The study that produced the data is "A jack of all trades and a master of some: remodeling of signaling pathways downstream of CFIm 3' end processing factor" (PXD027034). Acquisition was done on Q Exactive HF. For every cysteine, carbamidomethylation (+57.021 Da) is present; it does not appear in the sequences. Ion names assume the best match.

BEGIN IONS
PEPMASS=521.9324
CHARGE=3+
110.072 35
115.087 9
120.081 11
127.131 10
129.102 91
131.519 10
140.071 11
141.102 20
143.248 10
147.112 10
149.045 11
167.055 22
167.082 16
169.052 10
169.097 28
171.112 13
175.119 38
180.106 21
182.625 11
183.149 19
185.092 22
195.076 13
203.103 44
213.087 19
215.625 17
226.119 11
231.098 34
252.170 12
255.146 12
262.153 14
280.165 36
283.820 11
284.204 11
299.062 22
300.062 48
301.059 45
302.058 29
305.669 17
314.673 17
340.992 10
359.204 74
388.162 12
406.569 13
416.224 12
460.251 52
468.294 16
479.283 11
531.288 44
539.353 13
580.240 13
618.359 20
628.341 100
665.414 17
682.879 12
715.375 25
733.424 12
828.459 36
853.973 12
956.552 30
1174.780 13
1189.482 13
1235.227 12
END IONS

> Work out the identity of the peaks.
{"175.119": "y1 +R", "262.153": "y2 +S", "359.204": "y3 +P", "180.106": "y3^2", "460.251": "y4 +T", "531.288": "y5 +A", "628.341": "y6 +P", "314.673": "y6^2", "715.375": "y7 +S", "828.459": "y8 +L", "956.552": "y9 +K", "231.098": "b2 +TE", "305.669": "y6-H2O^2", "618.359": "y12-H3PO4^2", "682.879": "y13-H3PO4^2", "213.087": "b2-H2O", "203.103": "a2", "141.102": "internal-PA-CO", "167.082": "internal-SP-H2O", "169.097": "internal-PA", "185.092": "internal-SP", "539.353": "internal-PIKLS"}

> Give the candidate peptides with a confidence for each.
TES[Phospho]PIKLSPATPSR
Confidence in the match: 0.99

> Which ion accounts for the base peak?
The signal at m/z 628.341 is annotated y6: the last 6 residues (PATPSR), charge 1+.

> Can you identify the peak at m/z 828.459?
The ion y8 gives the peak at m/z 828.459; it corresponds to the last 8 residues (LSPATPSR), charge 1+.

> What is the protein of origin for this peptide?
ATPase MORC2 (MORC2, Q9Y6X9), residues 723 to 736.

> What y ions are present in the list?
y1, y2, y3, y4, y5, y6, y7, y8 and y9.